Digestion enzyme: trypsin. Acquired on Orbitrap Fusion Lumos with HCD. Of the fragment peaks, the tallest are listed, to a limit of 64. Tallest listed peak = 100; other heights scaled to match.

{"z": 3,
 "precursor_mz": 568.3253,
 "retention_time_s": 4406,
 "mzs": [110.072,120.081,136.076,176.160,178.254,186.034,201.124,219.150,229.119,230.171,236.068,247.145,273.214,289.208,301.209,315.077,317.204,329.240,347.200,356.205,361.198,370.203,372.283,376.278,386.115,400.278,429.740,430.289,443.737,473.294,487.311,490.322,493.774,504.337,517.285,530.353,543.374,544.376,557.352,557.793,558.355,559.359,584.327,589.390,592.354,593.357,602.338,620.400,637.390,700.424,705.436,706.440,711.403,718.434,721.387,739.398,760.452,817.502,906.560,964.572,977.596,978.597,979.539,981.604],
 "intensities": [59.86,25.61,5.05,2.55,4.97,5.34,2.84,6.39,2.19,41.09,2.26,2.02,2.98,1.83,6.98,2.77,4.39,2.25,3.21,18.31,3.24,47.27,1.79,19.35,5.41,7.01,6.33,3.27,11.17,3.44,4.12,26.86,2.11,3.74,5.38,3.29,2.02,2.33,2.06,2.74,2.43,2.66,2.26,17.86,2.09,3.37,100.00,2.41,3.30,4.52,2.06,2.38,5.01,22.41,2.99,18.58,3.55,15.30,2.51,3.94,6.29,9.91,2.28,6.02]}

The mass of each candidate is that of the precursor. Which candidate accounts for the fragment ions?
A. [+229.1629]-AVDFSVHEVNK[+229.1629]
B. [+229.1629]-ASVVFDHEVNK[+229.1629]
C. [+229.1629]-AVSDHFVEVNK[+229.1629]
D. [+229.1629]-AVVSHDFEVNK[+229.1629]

C, that is, [+229.1629]-AVSDHFVEVNK[+229.1629].

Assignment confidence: very high
Peak assignments:
110.072,imm(H)
120.081,imm(F)
201.124,internal-VE-CO
219.150,internal-FV-CO
229.119,internal-VE
230.171,tag ion
247.145,internal-FV
273.214,a1
301.209,b1
361.198,b5-H2O^2
370.203,b5^2
372.283,a2
376.278,y1
400.278,b2
443.737,b6^2
473.294,y2-NH3
487.311,b3
490.322,y2
557.793,b8^2
584.327,b4-H2O
589.390,y3
602.338,b4
700.424,y4-H2O
711.403,a5
718.434,y4
721.387,b5-H2O
739.398,b5
817.502,y5
964.572,y6